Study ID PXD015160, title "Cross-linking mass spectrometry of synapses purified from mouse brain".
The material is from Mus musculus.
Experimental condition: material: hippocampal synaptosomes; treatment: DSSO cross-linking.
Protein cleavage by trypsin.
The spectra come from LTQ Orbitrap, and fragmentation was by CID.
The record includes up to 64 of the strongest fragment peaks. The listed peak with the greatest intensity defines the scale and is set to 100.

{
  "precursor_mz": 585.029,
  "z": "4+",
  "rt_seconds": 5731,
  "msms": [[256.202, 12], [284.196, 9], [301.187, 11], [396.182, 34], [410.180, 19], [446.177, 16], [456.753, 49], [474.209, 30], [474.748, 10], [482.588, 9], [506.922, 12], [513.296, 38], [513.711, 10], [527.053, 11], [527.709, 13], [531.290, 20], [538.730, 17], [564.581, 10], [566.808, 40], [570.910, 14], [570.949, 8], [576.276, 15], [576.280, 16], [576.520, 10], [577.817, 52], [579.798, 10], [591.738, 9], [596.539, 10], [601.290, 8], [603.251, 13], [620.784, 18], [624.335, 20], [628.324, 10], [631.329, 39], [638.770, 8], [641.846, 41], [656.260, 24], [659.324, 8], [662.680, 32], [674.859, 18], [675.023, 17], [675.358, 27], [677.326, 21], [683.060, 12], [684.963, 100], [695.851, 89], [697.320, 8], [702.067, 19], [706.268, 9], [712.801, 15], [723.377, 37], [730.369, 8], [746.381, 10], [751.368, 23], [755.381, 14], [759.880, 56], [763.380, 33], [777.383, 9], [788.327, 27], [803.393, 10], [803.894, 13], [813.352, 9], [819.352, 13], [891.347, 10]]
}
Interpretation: no confident match
Neutral mass: 2336.087 Da